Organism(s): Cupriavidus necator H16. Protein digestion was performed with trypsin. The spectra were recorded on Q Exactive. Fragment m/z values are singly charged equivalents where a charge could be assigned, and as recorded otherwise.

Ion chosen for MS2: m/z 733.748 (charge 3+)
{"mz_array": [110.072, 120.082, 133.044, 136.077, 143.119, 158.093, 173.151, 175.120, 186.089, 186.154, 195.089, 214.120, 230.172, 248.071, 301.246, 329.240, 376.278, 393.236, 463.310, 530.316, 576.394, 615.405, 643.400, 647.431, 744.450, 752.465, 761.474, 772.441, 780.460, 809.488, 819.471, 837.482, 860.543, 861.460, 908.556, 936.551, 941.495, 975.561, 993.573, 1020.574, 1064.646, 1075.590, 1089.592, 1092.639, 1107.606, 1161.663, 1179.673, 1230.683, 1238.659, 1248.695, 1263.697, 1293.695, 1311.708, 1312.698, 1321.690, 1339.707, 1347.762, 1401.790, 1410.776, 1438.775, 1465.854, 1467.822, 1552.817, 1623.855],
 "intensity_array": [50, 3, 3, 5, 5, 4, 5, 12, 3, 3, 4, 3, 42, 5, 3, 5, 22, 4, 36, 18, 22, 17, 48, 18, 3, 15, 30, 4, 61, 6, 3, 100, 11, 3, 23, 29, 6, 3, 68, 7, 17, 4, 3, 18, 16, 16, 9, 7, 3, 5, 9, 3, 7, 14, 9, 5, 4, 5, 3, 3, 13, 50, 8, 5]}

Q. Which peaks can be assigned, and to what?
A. 376.278 = y1 +K[TMT6plex]; 463.310 = y2 +S; 576.394 = y3 +L; 647.431 = y4 +A; 761.474 = y5 +N; 860.543 = y6 +V; 1020.574 = y7 +C[Carbamidomethyl]; 1107.606 = y8 +S; 1263.697 = y10 +GV; 329.240 = b1 +[TMT6plex]-V; 530.316 = b4 +SGG; 643.400 = b5 +L; 780.460 = b6 +H; 837.482 = b7 +G; 936.551 = b8 +V; 993.573 = b9 +G; 1092.639 = b10 +V; 1179.673 = b11 +S; 1339.707 = b12 +C[Carbamidomethyl]; 1438.775 = b13 +V; 1552.817 = b14 +N; 1623.855 = b15 +A; 744.450 = y5-NH3; 1089.592 = y8-H2O; 1401.790 = y12-H2O; 819.471 = b7-H2O; 975.561 = b9-H2O; 1161.663 = b11-H2O; 1321.690 = b12-H2O; 301.246 = a1; 615.405 = a5; 752.465 = a6; 809.488 = a7; 908.556 = a8; 1064.646 = a10; 1311.708 = a12; 1410.776 = a13; 158.093 = internal NA-CO; 186.089 = internal NA; 195.089 = internal HG; 214.120 = internal VN; 248.071 = internal SC[Carbamidomethyl]; 110.072 = imm(H); 133.044 = imm(C(cam)); 230.172 = tag ion

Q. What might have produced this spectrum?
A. {"[TMT6plex]-VSGGLHGVGVSC[Carbamidomethyl]VNALSK[TMT6plex]": 0.99}

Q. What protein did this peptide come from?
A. DNA gyrase subunit B (gyrB, Q0KFR6), residues 123 to 140.

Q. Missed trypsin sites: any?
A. Count: 0.